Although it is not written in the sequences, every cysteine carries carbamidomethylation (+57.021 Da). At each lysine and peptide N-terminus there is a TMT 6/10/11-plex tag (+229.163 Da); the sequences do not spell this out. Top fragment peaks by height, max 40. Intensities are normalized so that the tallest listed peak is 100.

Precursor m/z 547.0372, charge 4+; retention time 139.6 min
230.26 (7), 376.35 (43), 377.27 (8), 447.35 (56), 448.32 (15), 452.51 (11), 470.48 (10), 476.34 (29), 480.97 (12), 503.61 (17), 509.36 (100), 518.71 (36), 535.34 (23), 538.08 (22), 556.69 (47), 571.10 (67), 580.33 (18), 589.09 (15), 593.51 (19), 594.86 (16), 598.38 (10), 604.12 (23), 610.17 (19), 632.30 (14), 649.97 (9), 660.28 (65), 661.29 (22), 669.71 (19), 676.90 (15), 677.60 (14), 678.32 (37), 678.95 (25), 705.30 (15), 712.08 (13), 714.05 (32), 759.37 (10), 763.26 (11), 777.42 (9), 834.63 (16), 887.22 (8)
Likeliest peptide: MSPDVAGLVESSINAAK and a calcium ion in place of two protons (+37.947 Da), position not fixed by the fragments - 0.90
Protein: Aminoacyl-histidine dipeptidase (PAPYR_4967, A0ABQ8UIW2); Protein positions: 343-359; Taxon: Paratrimastix pyriformis
Labelled peaks:
y1	376.35
y1 isotope	377.27
y2	447.35
y9 2+	593.51
y4 or a4	632.30
y10 2+	649.97
b4	660.28
b4 isotope	661.29
b11 2+	677.60
y11 2+	678.32
b12-H2O 2+	712.08
y12 2+	714.05
b5	759.37
b13 2+	777.42
b14 2+	834.63

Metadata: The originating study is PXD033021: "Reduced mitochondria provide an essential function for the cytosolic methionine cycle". Sample: Paratrimastix pyriformis. The study maps the subcellular proteome of the free-living anaerobic flagellate Paratrimastix pyriformis, which has reduced mitochondria, using LOPIT. Differential centrifugation fractions were TMT-labelled, pooled into one multiplex and split into high-pH reversed-phase fractions, to assign proteins to organelles including those of one-carbon folate metabolism. Sample details: material: cells; tmt channels: differential centrifugation subcellular fractions (LOPIT). Digestion was done with trypsin. Fragment spectra were generated by CID and measured on Orbitrap Fusion. The fragment scans are low resolution (about ±0.5 m/z).